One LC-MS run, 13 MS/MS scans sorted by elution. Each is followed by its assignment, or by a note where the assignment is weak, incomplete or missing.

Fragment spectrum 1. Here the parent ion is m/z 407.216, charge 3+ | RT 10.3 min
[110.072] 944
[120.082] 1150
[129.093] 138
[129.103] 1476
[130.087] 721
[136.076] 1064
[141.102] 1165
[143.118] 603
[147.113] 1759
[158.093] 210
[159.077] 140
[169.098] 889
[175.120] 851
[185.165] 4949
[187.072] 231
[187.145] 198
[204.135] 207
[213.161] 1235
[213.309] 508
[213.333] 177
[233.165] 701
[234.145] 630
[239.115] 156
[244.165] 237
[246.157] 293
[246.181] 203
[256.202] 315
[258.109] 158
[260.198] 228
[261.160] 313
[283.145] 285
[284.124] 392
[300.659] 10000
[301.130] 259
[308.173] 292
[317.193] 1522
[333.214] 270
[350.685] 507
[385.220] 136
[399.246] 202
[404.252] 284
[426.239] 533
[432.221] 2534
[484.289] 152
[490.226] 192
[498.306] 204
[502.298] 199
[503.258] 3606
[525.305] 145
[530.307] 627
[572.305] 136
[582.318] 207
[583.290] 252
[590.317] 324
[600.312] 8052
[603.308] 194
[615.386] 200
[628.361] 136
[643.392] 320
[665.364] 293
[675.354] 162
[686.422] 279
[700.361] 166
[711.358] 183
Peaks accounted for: none
Proposed sequence: none found

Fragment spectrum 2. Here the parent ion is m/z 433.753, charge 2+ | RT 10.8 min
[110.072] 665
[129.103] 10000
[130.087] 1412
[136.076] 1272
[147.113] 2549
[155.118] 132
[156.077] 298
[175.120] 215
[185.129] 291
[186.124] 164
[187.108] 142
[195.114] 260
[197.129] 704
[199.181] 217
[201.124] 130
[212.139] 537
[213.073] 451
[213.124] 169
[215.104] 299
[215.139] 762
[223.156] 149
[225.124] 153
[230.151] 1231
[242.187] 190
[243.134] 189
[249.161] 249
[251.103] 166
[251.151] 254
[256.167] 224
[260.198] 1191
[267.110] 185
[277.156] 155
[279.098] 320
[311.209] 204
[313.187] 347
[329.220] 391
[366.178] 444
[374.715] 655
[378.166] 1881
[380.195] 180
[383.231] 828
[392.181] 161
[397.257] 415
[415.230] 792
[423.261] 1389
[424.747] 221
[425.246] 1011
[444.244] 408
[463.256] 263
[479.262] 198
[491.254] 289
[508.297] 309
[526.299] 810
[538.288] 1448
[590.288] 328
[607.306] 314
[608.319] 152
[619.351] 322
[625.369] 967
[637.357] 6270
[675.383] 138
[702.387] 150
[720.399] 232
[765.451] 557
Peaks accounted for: 147.11 -> y1 +K, 260.20 -> y2 +L, 423.26 -> y3 +Y, 538.29 -> y4 +D, 637.36 -> y5 +V, 765.45 -> y6 +K, 383.23 -> y6(2+), 230.15 -> b2 +TK, 329.22 -> b3 +V, 444.24 -> b4 +D, 607.31 -> b5 +Y, 720.40 -> b6 +L, 129.10 -> y1-H2O, 130.09 -> y1-NH3, 242.19 -> y2-H2O, 619.35 -> y5-H2O, 374.72 -> y6-NH3(2+), 212.14 -> b2-H2O, 213.12 -> b2-NH3, 311.21 -> b3-H2O, 590.29 -> b5-NH3, 702.39 -> b6-H2O, 424.75 -> precursor-H2O(2+), 187.11 -> internal VD-CO, 215.10 -> internal VD, 249.16 -> internal YL-CO, 251.10 -> internal DY-CO, 277.16 -> internal YL, 279.10 -> internal DY, 378.17 -> internal VDY, 392.18 -> internal DYL, 491.25 -> internal VDYL, 136.08 -> immonium Y
Proposed sequence: TKVDYLK (0.95)
Calculated monoisotopic mass: 865.4909 Da; Bond coverage: 6 of 6

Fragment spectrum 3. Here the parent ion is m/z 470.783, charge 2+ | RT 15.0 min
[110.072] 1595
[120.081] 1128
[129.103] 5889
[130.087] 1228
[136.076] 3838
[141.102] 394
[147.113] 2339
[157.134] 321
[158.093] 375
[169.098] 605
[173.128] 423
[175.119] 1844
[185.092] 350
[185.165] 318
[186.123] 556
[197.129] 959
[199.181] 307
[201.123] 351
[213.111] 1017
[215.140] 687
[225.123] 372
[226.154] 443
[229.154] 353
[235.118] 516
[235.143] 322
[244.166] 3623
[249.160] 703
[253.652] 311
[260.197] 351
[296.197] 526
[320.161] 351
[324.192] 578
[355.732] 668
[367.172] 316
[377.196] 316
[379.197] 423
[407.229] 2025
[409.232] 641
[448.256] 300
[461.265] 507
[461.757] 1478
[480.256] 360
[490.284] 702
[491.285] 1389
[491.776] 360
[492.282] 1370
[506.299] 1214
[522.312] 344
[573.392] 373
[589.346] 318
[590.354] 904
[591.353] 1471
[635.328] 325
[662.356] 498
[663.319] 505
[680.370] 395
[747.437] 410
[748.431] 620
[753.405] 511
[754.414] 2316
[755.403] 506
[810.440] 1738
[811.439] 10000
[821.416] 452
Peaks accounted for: none
Proposed sequence: unidentified

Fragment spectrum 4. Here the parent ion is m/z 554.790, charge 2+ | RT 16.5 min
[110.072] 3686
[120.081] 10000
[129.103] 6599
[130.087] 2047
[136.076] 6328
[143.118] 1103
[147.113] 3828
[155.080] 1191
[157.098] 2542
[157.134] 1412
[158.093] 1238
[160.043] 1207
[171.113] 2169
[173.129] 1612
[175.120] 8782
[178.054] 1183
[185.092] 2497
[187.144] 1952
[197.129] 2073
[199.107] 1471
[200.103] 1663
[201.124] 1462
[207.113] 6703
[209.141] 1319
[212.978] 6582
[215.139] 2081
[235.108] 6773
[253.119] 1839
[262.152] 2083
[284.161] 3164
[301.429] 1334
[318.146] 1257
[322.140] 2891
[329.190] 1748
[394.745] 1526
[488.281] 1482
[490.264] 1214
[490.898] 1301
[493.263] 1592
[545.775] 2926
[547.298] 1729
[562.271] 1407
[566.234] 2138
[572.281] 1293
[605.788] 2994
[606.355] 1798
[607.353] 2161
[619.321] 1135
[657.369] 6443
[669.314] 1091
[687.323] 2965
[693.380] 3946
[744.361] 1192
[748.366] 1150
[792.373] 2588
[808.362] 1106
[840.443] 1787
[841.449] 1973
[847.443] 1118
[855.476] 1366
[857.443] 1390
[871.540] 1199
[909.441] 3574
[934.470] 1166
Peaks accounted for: 175.12 -> y1 +R, 262.15 -> y2 +S, 490.26 -> y4 +EV, 235.11 -> b2 +SF, 619.32 -> b5 +IRD, 748.37 -> b6 +E, 847.44 -> b7 +V, 934.47 -> b8 +S, 158.09 -> y1-NH3, 744.36 -> y6-NH3, 857.44 -> y7-NH3, 207.11 -> a2, 120.08 -> immonium F
Proposed sequence: SFIRDEVSR (0.75)

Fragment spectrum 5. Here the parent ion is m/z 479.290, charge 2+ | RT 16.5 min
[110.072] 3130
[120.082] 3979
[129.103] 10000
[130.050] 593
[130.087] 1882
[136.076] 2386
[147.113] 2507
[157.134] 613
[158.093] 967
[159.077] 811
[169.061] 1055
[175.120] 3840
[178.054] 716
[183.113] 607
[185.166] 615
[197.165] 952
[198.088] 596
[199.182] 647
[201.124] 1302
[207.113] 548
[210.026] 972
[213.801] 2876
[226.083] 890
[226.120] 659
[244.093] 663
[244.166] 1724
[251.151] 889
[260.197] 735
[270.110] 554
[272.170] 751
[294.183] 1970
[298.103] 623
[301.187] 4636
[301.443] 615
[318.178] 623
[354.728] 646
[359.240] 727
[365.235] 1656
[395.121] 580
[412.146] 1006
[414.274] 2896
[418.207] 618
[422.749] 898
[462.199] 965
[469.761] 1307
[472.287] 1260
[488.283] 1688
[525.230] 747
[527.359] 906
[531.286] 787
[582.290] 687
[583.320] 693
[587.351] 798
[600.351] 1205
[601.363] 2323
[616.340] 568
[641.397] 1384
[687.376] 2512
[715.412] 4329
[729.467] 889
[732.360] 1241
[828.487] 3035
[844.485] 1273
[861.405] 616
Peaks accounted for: 175.12 -> y1 +R, 359.24 -> y3 +AL, 488.28 -> y4 +E, 601.36 -> y5 +L, 301.19 -> y5(2+), 729.47 -> y6 +K, 365.24 -> y6(2+), 844.49 -> y7 +D, 422.75 -> y7(2+), 158.09 -> y1-NH3, 201.12 -> a2
Proposed sequence: IDKLEALR (0.90)
Calculated monoisotopic mass: 956.5655 Da; Bond coverage: 6 of 7

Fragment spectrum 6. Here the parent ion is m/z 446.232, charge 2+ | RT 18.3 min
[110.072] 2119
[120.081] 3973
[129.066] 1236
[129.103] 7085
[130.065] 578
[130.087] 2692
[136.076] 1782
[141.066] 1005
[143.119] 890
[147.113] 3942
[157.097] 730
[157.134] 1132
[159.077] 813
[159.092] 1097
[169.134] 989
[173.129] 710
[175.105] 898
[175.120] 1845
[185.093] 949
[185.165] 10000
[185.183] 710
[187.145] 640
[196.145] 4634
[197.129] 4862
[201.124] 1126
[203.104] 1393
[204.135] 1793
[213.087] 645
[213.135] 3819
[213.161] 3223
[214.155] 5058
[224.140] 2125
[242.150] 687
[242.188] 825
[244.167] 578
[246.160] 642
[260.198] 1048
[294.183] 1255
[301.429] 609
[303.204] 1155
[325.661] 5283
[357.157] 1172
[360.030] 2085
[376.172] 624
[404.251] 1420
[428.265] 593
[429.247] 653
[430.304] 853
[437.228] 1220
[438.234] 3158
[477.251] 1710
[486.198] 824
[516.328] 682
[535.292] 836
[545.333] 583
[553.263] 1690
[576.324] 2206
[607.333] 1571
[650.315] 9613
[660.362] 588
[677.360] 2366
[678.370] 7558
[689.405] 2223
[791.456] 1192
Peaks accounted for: 147.11 -> y1 +K, 294.18 -> y2 +F, 438.23 -> y4 +GS, 553.26 -> y5 +D, 650.32 -> y6 +P, 325.66 -> y6(2+), 242.15 -> b2 +QL, 129.10 -> y1-H2O, 130.09 -> y1-NH3, 224.14 -> b2-H2O, 214.16 -> a2, 437.23 -> precursor-H2O(2+), 120.08 -> immonium F
Proposed sequence: QLPDGSFK (0.90)
Calculated monoisotopic mass: 890.4498 Da; Bond coverage: 5 of 7

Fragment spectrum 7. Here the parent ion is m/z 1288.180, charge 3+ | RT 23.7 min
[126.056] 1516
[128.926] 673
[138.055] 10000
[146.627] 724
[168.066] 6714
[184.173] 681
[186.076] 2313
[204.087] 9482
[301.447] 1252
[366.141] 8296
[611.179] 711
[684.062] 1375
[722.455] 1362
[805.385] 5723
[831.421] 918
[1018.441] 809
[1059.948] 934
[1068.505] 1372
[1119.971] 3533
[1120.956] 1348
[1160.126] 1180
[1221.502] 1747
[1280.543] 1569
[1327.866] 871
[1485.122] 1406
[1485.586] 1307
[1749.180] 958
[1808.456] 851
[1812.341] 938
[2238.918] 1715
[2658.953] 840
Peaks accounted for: none
Proposed sequence: not identified

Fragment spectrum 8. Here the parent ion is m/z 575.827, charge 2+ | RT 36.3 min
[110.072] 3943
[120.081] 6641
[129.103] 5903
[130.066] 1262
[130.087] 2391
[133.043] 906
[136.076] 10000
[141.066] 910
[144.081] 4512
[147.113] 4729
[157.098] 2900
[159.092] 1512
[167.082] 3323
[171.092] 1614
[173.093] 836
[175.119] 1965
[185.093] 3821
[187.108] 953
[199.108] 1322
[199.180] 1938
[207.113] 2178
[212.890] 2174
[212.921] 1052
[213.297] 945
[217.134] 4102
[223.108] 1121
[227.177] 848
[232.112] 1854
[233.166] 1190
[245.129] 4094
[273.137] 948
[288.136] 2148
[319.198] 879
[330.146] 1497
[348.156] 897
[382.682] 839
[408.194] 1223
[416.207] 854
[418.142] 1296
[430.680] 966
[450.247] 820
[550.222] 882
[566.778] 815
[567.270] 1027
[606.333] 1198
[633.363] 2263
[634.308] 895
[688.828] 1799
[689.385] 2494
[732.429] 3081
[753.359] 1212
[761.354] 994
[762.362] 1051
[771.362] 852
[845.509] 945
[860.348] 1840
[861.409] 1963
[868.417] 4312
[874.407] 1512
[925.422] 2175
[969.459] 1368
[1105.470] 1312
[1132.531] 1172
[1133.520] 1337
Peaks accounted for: 147.11 -> y1 +K, 633.36 -> y6, 732.43 -> y7 +V, 845.51 -> y8 +L, 129.10 -> y1-H2O, 130.09 -> y1-NH3, 141.07 -> b2-H2O, 288.14 -> b3-H2O, 120.08 -> immonium F
Proposed sequence: GTFLVTQAVSK (0.85)
Calculated monoisotopic mass: 1149.6394 Da; Bond coverage: 4 of 10

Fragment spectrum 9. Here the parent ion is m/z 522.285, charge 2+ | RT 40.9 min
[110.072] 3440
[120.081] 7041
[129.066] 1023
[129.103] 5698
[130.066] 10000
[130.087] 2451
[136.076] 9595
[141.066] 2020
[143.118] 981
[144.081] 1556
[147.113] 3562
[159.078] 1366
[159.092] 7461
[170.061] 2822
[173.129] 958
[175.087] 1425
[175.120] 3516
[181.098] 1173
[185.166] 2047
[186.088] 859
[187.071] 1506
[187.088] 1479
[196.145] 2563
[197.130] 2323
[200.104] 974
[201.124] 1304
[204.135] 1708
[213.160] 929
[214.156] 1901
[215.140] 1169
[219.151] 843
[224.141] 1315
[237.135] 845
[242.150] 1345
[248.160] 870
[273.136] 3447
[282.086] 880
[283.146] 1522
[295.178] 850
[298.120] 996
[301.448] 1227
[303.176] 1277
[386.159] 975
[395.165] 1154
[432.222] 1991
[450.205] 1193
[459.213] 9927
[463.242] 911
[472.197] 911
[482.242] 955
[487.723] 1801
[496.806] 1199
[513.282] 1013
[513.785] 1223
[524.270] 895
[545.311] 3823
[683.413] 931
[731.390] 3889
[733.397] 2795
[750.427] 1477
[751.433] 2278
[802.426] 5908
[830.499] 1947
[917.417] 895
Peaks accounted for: 175.12 -> y1 +R, 303.18 -> y2 +Q, 432.22 -> y3 +E, 545.31 -> y4 +I, 731.39 -> y5 +W, 802.43 -> y6 +A, 242.15 -> b2 +QL, 224.14 -> b2-H2O, 295.18 -> b3-H2O, 482.24 -> b4-NH3, 214.16 -> a2, 513.28 -> precursor-H2O(2+), 159.09 -> immonium W, 513.79 -> precursor-H2O(2+) iso1
Proposed sequence: QLAWIEQR (0.98)
Calculated monoisotopic mass: 1042.5560 Da; Bond coverage: 6 of 7

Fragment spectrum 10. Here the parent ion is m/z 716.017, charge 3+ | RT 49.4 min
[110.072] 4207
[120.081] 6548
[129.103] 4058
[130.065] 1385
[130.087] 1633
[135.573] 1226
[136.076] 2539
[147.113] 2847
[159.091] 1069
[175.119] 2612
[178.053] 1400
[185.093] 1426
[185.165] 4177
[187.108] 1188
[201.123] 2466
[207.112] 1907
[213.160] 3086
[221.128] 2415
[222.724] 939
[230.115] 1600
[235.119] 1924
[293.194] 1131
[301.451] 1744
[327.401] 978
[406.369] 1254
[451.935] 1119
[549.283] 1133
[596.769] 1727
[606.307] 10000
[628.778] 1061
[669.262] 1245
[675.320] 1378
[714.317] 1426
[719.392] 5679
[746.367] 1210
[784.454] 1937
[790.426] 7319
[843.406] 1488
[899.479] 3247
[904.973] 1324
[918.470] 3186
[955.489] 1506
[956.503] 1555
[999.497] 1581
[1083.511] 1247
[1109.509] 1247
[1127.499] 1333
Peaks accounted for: 175.12 -> y1 +R, 549.28 -> y4 +TC[Carbamidomethyl]L, 606.31 -> y5 +G, 719.39 -> y6 +L, 790.43 -> y7 +A, 918.47 -> y8 +Q, 213.16 -> b2 +LV, 1127.50 -> b10, 1109.51 -> b10-H2O, 185.17 -> a2, 230.12 -> internal TQ, 110.07 -> immonium H, 120.08 -> immonium F
Proposed sequence: LVFDHQNDGTTQALGTC[Carbamidomethyl]LR (0.90)
Calculated monoisotopic mass: 2145.0273 Da; Bond coverage: 8 of 18

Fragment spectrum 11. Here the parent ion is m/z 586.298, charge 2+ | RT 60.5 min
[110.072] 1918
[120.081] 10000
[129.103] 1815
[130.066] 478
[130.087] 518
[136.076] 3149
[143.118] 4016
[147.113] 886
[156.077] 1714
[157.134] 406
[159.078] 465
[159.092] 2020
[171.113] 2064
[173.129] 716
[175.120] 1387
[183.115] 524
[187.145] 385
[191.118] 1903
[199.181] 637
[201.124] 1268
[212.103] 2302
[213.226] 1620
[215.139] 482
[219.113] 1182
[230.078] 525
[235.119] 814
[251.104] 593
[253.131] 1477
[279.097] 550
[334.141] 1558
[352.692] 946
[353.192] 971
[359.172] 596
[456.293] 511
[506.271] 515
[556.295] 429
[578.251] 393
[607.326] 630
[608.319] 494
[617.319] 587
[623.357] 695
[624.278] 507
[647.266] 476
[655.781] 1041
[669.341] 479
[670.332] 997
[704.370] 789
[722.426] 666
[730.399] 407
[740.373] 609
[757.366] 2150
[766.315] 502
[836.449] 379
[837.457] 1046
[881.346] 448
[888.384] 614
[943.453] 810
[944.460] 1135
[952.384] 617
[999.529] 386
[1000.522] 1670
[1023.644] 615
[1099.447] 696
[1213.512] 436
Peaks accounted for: none
Proposed sequence: none found

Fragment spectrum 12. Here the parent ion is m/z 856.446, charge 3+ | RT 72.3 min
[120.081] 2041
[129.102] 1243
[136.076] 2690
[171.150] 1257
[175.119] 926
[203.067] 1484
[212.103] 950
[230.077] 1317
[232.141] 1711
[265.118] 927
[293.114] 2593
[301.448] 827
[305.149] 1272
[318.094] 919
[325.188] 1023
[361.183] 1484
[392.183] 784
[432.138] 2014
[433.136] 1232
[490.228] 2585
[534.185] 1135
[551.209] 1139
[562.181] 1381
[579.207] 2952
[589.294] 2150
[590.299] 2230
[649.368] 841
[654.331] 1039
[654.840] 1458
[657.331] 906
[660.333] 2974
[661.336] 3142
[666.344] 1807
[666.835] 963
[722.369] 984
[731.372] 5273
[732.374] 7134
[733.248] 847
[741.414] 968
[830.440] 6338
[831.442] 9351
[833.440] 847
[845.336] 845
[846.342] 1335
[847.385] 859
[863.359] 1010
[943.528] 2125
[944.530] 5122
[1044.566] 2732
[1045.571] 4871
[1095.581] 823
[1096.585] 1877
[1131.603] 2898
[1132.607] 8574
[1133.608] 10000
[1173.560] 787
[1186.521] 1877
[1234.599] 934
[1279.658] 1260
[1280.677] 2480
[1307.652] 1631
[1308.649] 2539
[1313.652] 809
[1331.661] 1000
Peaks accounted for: none
Proposed sequence: no reliable match

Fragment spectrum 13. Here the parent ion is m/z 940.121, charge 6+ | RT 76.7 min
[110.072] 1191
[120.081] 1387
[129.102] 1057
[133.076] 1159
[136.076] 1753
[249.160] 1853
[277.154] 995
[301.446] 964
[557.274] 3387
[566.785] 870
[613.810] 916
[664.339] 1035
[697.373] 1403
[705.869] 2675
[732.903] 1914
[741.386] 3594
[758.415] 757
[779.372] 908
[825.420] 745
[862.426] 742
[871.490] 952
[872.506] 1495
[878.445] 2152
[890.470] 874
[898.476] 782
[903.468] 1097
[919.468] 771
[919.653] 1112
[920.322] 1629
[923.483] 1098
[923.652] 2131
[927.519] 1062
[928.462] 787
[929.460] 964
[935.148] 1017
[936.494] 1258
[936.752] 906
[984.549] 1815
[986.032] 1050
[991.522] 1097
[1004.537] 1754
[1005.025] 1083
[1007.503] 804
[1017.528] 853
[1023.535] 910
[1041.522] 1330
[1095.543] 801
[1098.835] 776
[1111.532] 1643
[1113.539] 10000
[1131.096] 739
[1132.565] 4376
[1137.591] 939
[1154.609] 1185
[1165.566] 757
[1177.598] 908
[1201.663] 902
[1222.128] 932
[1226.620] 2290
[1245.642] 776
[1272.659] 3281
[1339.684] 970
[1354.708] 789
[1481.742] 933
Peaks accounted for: none
Proposed sequence: not identified

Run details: The analysed material came from Danio rerio. Label-free proteomics of the zebrafish gastrointestinal tract to identify proteins underlying sexual dimorphism in digestion, absorption and drug metabolism. Sample details: material: gastrointestinal tract. Protease for the digest: trypsin. Instrument and fragmentation method: Q Exactive HF, HCD.